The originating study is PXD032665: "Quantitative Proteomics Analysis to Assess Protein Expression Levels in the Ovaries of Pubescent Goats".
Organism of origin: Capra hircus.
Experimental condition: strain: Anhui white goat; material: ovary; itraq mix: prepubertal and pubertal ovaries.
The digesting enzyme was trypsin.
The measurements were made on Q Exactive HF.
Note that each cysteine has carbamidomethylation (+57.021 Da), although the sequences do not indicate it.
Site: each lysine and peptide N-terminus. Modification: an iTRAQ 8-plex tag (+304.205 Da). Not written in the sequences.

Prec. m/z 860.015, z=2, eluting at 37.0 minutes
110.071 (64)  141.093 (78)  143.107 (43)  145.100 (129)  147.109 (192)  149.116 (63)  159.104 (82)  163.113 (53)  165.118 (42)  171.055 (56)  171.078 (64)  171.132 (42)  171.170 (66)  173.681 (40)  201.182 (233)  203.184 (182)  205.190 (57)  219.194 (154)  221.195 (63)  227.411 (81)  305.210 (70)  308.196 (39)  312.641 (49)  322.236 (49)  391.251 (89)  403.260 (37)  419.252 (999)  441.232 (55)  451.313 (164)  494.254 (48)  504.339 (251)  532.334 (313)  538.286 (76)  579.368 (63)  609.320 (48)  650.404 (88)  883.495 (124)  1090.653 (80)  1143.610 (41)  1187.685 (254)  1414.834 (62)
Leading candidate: NLPPLTEAQK (prob. 99%)
Neutral mass: 1718.015 Da
Annotated peaks: y1 +K (451.313); y2 +Q (579.368); y3 +A (650.404); y8 (1187.685); b1 +N (419.252); b2 +L (532.334); a1 (391.251); a2 (504.339); int(LPP) (308.196); int(PLTE) (441.232); int(PPLTE) (538.286); int(PPLTEA) (609.320); whole tag (305.210)